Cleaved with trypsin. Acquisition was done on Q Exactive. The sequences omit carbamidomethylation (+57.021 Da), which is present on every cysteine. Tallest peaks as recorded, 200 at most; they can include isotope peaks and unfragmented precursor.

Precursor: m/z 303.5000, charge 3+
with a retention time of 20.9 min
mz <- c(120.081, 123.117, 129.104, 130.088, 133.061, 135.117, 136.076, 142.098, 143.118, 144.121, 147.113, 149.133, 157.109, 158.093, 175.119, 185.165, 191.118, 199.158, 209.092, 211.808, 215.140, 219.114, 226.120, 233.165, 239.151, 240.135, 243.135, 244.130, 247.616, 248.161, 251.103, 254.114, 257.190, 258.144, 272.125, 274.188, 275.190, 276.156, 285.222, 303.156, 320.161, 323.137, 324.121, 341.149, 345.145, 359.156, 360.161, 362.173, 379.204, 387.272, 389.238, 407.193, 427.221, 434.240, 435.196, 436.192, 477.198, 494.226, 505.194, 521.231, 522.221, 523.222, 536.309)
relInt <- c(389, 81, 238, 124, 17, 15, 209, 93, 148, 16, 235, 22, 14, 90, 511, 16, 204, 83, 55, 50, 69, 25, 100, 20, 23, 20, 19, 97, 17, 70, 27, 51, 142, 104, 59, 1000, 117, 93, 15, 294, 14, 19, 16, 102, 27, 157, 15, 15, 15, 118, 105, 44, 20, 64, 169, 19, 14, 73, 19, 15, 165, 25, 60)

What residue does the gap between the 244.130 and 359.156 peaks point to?
The gap comes to 115.026. The residue that fits is aspartate (D), residue mass 115.027.

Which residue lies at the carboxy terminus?
Arginine, written R.

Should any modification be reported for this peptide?
No.

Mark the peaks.
y1 +R	175.119
y2 +V	274.188
y3 +I	387.272
b2 +DK	244.130
b3 +D	359.156
b4 +Y	522.221
y1-H2O	157.109
y1-NH3	158.093
b2-H2O	226.120
b3-H2O	341.149
b4-NH3	505.194
a4	494.226
internal KDY	407.193
Y immonium	136.076
y2 13C	275.190
b3 13C	360.161
b4 13C	523.222

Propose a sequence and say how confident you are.
#1 DKDYIVR: 0.99

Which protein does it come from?
Protein translocase subunit SecA (secA, Q57AV4), residues 312 to 318.